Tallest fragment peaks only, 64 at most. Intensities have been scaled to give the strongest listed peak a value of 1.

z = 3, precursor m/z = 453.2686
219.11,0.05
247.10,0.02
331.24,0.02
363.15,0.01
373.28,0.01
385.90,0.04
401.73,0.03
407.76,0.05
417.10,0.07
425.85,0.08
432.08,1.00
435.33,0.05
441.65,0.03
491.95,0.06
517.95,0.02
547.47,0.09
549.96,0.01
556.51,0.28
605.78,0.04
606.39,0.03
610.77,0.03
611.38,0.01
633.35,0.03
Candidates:
1. M[Oxidation]VELVHFLLLK (almost certain, 99%)
Modifications: oxidation on M1; Calculated monoisotopic mass: 1356.7839 Da; Share of listed intensity explained: 31%; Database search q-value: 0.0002
Peak assignments: a2 (219.11), y6^2+ (385.90), y7^2+ (435.33), y8^2+ (491.95), y9-H2O^2+ (547.47), y9^2+ (556.51), y10^2+ (605.78), y5 (633.35)

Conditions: The spectra come from Orbitrap Fusion ETD, and fragmentation was by CID. Expect fragment mass errors of up to 0.5 m/z. No biological sample was used; the peptides were synthesised.